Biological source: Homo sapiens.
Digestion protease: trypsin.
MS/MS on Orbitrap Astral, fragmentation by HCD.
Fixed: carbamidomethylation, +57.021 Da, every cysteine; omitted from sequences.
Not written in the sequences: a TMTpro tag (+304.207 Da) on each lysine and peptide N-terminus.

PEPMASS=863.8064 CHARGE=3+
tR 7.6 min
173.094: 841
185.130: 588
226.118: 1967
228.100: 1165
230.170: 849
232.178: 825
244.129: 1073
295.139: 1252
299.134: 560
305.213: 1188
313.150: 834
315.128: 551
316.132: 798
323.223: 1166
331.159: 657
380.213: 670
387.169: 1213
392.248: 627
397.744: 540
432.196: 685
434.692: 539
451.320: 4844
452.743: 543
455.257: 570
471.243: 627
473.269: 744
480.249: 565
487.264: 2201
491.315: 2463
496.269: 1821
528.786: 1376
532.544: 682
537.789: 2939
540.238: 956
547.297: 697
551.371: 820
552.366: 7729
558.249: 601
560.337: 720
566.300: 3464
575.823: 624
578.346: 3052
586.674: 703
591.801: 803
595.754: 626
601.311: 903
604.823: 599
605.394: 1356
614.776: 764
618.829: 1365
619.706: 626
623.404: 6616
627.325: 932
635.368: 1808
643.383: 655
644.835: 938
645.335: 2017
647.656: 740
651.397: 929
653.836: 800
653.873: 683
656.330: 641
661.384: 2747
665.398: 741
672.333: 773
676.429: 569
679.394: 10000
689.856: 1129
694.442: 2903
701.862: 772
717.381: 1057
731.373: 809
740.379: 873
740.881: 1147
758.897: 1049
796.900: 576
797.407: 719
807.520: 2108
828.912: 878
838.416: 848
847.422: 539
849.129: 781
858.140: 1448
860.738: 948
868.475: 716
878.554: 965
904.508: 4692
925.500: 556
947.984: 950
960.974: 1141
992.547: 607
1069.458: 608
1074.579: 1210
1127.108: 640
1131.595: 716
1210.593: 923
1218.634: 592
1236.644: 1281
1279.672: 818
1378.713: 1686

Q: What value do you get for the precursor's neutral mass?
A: 2588.397 Da; that is (m/z − 1.00728) times 3.

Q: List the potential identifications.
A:
#1 SVSTPQSTGSAATMTALAATK	very strong

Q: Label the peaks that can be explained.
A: 679.394: b4; 552.366: y2; 623.404: y3; 451.320: y1; 904.508: b6; 578.346: b3; 694.442: y4; 661.384: b4-H2O; 491.315: b2; 807.520: y5; 226.118: internal PQ; 1378.713: b12; 605.394: y3-H2O; 1236.644: b10; 295.139: internal PQS-H2O; 1074.579: b8-H2O; 305.213: tag ion; 244.129: internal AAT; 878.554: y6; 651.397: a4; 313.150: internal PQS; 560.337: b3-H2O; 1131.595: b9-H2O; 331.159: internal SAAT; 392.248: b1; 558.249: internal PQSTGS; 1218.634: b10-H2O; 185.130: internal AL; 676.429: y4-H2O

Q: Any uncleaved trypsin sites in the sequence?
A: It has none.

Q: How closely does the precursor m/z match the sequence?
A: From the calculated m/z, 863.8065, an error of -0.1 ppm follows.

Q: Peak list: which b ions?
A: b1, b2, b3, b4, b6, b10 and b12.